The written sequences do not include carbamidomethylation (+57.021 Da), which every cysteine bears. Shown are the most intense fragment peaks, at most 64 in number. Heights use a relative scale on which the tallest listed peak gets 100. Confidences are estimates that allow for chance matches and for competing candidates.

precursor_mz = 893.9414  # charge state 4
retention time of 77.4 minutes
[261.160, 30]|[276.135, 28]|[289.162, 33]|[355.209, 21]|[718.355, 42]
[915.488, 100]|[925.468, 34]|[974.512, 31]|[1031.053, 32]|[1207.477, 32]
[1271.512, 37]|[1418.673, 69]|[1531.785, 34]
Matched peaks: 289.162 y2 +NR | 915.488 y8 | 974.512 y17++ | 1031.053 y18++ +L | 718.355 b6 | 261.160 int. LF | 276.135 int. FQ
Plausible peptides:
1. RGEDLFMCM(ox)DIQLVEALCGFQKPISTLDNR | 0.35
2. RGEDLFM(ox)CMDIQLVEALCGFQKPISTLDNR | 0.25
Observed mass: 3571.736 Da

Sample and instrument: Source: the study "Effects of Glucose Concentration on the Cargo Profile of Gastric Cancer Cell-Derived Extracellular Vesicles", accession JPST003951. The biological material was derived from Mus musculus. Conditions of this sample: strain: GAN-KP gastric cancer cells; material: extracellular vesicles from conditioned medium. Digested with trypsin. The spectra were recorded on Q Exactive.